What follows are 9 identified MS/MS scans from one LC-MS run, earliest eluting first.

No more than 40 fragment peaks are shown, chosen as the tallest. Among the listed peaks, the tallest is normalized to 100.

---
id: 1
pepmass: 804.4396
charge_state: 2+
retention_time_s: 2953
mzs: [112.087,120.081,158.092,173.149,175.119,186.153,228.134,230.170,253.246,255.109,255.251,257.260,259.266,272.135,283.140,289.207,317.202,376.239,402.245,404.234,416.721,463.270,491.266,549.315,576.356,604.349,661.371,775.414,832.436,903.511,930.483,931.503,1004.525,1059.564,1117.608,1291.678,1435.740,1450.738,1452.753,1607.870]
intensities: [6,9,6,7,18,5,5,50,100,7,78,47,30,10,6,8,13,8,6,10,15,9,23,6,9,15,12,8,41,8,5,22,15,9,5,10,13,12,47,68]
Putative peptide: [TMT6plex]-SSSIGNGVQFLNR - near certain
Interpreted peaks:
m/z 1607.870: p
m/z 230.170: cleaved tag
m/z 832.436: b7
m/z 491.266: b3
m/z 931.503: b8
m/z 175.119: y1
m/z 1004.525: y9
m/z 604.349: b4
m/z 317.202: b1
m/z 661.371: b5
m/z 404.234: b2
m/z 272.135: y2-NH3
m/z 1291.678: y12
m/z 120.081: imm. F
m/z 1059.564: b9
m/z 463.270: a3
m/z 576.356: a4
m/z 376.239: a2
m/z 289.207: a1
m/z 903.511: a8
m/z 775.414: b6
m/z 402.245: y3
m/z 112.087: imm. R-NH3
m/z 158.092: y1-NH3
m/z 549.315: y4
m/z 930.483: y8-NH3
m/z 1117.608: y10

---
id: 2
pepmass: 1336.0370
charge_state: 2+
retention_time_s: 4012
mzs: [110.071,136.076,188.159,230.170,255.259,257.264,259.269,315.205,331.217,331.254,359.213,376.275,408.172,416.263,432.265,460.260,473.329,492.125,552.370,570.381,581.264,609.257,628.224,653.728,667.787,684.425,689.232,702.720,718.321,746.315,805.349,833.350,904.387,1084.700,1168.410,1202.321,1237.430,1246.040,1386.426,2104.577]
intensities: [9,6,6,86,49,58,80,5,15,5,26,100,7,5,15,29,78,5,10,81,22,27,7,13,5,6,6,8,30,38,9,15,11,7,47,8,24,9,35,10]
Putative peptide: [+229.1629]-ETC[+45.9877]HSAC[+45.9877]DSC[+45.9877]IC[+45.9877]AYSNPPK[+229.1629] - very likely
Interpreted peaks:
m/z 376.275: y1
m/z 230.170: cleaved tag
m/z 570.381: y3
m/z 473.329: y2
m/z 1168.410: b8
m/z 746.315: b4
m/z 1386.426: b10-H2O
m/z 718.321: a4
m/z 460.260: b2
m/z 609.257: b3
m/z 359.213: b1
m/z 1237.430: b9-H2O
m/z 581.264: a3
m/z 833.350: b5
m/z 331.217: a1
m/z 432.265: a2
m/z 904.387: b6
m/z 552.370: y3-H2O
m/z 805.349: a5
m/z 110.071: imm. H
m/z 702.720: b10^2+
m/z 628.224: b9^2+
m/z 684.425: y4
m/z 136.076: imm. Y

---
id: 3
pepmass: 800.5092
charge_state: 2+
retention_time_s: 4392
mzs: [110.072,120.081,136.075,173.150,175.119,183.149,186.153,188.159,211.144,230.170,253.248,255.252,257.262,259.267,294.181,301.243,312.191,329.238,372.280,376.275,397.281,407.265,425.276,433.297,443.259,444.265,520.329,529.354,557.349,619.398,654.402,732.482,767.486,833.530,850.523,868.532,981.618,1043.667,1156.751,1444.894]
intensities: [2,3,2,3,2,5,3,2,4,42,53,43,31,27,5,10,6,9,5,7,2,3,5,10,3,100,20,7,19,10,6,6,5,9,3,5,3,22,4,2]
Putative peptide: [TMT6plex]-VDIPITLVSGK[TMT6plex] - near certain
Interpreted peaks:
m/z 444.265: b2
m/z 230.170: cleaved tag
m/z 1043.667: y8
m/z 520.329: y3
m/z 557.349: b3
m/z 619.398: y4
m/z 301.243: a1
m/z 433.297: y2
m/z 329.238: b1
m/z 833.530: y6
m/z 529.354: a3
m/z 376.275: y1
m/z 312.191: PIT internal
m/z 732.482: y5
m/z 654.402: b4
m/z 767.486: b5
m/z 294.181: PIT-H2O internal
m/z 425.276: IPIT internal
m/z 868.532: b6
m/z 183.149: IP-CO internal
m/z 1156.751: y9
m/z 211.144: IP internal
m/z 850.523: b6-H2O
m/z 981.618: b7

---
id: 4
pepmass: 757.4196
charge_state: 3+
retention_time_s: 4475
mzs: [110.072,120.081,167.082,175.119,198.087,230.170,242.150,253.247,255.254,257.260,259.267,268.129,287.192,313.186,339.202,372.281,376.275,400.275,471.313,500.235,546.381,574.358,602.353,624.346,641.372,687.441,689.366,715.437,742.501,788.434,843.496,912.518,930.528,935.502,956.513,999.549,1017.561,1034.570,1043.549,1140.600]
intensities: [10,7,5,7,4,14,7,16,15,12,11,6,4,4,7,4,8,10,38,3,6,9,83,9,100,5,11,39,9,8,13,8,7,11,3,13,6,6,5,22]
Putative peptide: [TMT6plex]-GIAMLQSSLPSTVDPLQQR - near certain
Interpreted peaks:
m/z 641.372: y5
m/z 602.353: b4
m/z 715.437: b5
m/z 471.313: b3
m/z 1140.600: y10
m/z 230.170: cleaved tag
m/z 999.549: b8-H2O
m/z 843.496: b6
m/z 400.275: b2
m/z 574.358: a4
m/z 624.346: y5-NH3
m/z 912.518: b7-H2O
m/z 175.119: y1
m/z 339.202: PLQ internal
m/z 930.528: b7
m/z 242.150: LQ internal
m/z 1017.561: b8
m/z 687.441: a5
m/z 1043.549: y9
m/z 372.281: a2
m/z 287.192: b1
m/z 956.513: y8
m/z 500.235: PSTVD internal
Likely co-fragmented peptide: [TMT6plex]-LSSGDVFVIPAGHPVSVK[TMT6plex] (3+, m/z 756.45): y1 376.275, b5 689.366, b6 788.434, b7 935.502, b8 1034.570

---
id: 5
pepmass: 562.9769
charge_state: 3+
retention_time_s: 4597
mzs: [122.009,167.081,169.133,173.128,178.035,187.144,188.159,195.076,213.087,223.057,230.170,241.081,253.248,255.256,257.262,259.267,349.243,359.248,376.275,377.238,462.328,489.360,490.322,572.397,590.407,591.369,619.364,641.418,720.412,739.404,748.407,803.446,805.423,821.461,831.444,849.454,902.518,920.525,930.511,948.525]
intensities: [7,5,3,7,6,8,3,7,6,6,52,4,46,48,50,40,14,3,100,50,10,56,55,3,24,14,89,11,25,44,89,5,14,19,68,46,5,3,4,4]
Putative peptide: [+229.1629]-FLEETVC[+45.9877]TLK[+229.1629] - very likely
Interpreted peaks:
m/z 376.275: y1
m/z 748.407: b4
m/z 619.364: b3
m/z 831.444: b5-H2O
m/z 489.360: y2
m/z 490.322: b2
m/z 230.170: cleaved tag
m/z 377.238: b1
m/z 849.454: b5
m/z 739.404: y4
m/z 720.412: a4
m/z 590.407: y3
m/z 821.461: a5
m/z 349.243: a1
m/z 591.369: a3
m/z 462.328: a2
m/z 930.511: b6-H2O
m/z 948.525: b6
m/z 572.397: y3-H2O
m/z 359.248: y1-NH3
m/z 920.525: a6

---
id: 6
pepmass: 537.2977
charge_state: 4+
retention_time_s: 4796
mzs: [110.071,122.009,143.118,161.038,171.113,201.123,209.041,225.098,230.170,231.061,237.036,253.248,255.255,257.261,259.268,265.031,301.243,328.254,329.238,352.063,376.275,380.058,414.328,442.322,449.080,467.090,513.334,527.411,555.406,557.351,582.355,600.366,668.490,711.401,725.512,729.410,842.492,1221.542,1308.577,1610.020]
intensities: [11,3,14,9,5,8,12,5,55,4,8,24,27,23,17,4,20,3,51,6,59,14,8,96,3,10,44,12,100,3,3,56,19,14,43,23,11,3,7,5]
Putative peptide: [+229.1629]-VLLLGLSC[+45.9877]DDLESHK[+229.1629] - very likely
Interpreted peaks:
m/z 555.406: b3
m/z 442.322: b2
m/z 376.275: y1
m/z 600.366: y3
m/z 230.170: cleaved tag
m/z 329.238: b1
m/z 513.334: y2
m/z 725.512: b5
m/z 729.410: y4
m/z 301.243: a1
m/z 668.490: b4
m/z 143.118: LG-CO internal
m/z 711.401: y4-H2O
m/z 380.058: C[+45.9877]DD internal
m/z 209.041: SC[+45.9877]-CO internal
m/z 527.411: a3
m/z 842.492: y5
m/z 110.071: imm. H
m/z 467.090: SC[+45.9877]DD internal
m/z 201.123: LS internal
m/z 237.036: SC[+45.9877] internal
m/z 414.328: a2
m/z 1308.577: y9
m/z 352.063: SC[+45.9877]D internal
m/z 171.113: LG internal
m/z 225.098: SH internal
m/z 265.031: C[+45.9877]D internal
m/z 231.061: DD internal
m/z 1221.542: y8
m/z 582.355: y3-H2O

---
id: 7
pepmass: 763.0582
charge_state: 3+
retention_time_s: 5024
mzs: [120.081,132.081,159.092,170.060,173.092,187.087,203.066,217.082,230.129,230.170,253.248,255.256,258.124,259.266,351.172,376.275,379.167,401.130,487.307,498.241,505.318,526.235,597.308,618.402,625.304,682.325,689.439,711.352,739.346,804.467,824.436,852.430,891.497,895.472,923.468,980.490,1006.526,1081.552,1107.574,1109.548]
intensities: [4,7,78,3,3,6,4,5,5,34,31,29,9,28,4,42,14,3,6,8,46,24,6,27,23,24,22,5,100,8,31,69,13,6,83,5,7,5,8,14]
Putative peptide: [+229.1629]-C[+45.9877]FVGGLAWATDSDALEK[+229.1629] - very likely
Interpreted peaks:
m/z 739.346: b5
m/z 923.468: b7
m/z 159.092: imm. W
m/z 852.430: b6
m/z 505.318: y2
m/z 376.275: y1
m/z 230.170: cleaved tag
m/z 824.436: a6
m/z 618.402: y3
m/z 526.235: b2
m/z 682.325: b4
m/z 625.304: b3
m/z 689.439: y4
m/z 1109.548: b8
m/z 379.167: b1
m/z 891.497: y6
m/z 258.124: AW internal
m/z 804.467: y5
m/z 1107.574: y8
m/z 498.241: a2
m/z 1006.526: y7
m/z 487.307: y2-H2O
m/z 597.308: a3
m/z 895.472: a7
m/z 711.352: a5
m/z 1081.552: a8
m/z 217.082: TD internal
m/z 230.129: AW-CO internal
m/z 203.066: DS internal
m/z 120.081: imm. F
m/z 351.172: a1
m/z 173.092: AT internal

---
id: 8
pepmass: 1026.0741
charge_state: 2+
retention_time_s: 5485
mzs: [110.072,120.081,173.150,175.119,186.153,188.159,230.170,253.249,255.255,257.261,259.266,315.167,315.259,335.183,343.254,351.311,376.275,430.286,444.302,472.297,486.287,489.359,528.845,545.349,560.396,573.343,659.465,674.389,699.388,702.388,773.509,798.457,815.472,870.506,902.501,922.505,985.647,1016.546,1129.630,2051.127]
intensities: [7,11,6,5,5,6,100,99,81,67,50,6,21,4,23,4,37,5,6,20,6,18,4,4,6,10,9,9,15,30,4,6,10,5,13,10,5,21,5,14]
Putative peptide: [+229.1629]-IETELSNIC[+45.9877]NGILK[+229.1629] - very likely
Interpreted peaks:
m/z 230.170: cleaved tag
m/z 376.275: y1
m/z 702.388: b4
m/z 343.254: b1
m/z 315.259: a1
m/z 1016.546: b7
m/z 472.297: b2
m/z 489.359: y2
m/z 2051.127: p
m/z 902.501: b6
m/z 573.343: b3
m/z 922.505: y6
m/z 815.472: b5
m/z 659.465: y4
m/z 674.389: a4
m/z 315.167: LSN internal
m/z 444.302: a2
m/z 1129.630: b8
m/z 545.349: a3
m/z 773.509: y5

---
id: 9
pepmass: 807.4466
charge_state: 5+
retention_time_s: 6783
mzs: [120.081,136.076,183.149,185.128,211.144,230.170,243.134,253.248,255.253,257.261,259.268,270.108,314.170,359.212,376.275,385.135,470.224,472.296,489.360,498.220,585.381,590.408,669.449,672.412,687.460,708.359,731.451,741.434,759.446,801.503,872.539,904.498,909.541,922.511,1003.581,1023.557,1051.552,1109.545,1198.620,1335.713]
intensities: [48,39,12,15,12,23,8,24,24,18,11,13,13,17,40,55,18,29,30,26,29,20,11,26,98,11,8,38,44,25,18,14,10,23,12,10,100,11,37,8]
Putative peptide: [TMT6plex]-ELLSSYEFPGDDIPIVSGSALLALEALMANPTLK[TMT6plex] - very likely
Interpreted peaks:
m/z 1051.552: b7
m/z 687.460: y4
m/z 385.135: PGDD internal
m/z 120.081: imm. F
m/z 759.446: b5
m/z 376.275: y1
m/z 136.076: imm. Y
m/z 741.434: b5-H2O
m/z 1198.620: b8
m/z 489.360: y2
m/z 585.381: b3
m/z 472.296: b2
m/z 498.220: PGDDI internal
m/z 672.412: b4
m/z 801.503: y5
m/z 922.511: b6
m/z 230.170: cleaved tag
m/z 590.408: y3
m/z 872.539: y6
m/z 359.212: b1
m/z 185.128: AL internal
m/z 904.498: b6-H2O
m/z 314.170: ALE internal
m/z 270.108: PGD internal
m/z 1003.581: y7
m/z 183.149: IP-CO internal
m/z 211.144: IP internal
m/z 669.449: y4-H2O
m/z 1023.557: a7
m/z 243.134: LE internal
m/z 731.451: a5

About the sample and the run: Organism of origin: Lathyrus oleraceus subsp. oleraceus. The proteins had been digested by trypsin. Analysis was carried out on Q Exactive.